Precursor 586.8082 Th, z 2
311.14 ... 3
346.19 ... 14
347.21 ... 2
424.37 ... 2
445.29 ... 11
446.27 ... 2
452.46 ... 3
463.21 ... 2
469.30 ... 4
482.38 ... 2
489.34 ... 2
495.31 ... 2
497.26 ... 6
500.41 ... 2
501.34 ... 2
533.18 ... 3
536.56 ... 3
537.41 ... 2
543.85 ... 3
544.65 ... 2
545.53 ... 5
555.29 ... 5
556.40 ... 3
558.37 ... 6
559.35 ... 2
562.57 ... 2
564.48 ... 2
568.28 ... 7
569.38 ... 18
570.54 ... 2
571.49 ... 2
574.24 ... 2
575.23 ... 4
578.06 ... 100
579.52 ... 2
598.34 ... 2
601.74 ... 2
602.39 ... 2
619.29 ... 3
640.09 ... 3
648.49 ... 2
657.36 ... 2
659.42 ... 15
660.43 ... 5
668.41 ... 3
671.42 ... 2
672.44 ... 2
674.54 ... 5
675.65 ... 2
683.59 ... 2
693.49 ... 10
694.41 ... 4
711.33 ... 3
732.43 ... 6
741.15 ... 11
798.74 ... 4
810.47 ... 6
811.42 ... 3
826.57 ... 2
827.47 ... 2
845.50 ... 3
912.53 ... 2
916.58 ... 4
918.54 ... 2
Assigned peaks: 346.19 [y_4+], 445.29 [y_5+], 558.37 [y_6+], 659.42 [y_7+], 845.50 [y_8+], 916.58 [y_9+], 311.14 [b_3-NH3+], 497.26 [b_4-NH3+], 711.33 [b_6-NH3+], 810.47 [b_7-NH3+], 578.06 [precursor-H2O++], 446.27 [y_5+ M+1], 559.35 [y_6+ M+1], 660.43 [y_7+ M+1], 811.42 [b_7-NH3+ M+1]
Putative peptide: QQAWTIVGGGR (99%)
Monoisotopic mass: 1171.6098 Da
Intensity explained: 53%
Bonds covered: 6 of 10
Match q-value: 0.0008
Organism: Chlamydomonas reinhardtii
Observed mass: 1171.602 Da

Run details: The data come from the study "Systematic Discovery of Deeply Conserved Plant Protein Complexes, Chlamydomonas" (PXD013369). Sample species: Chlamydomonas reinhardtii. Proteins were subjected to digestion with trypsin. Fragment masses are of low resolution, good to about 0.5 m/z.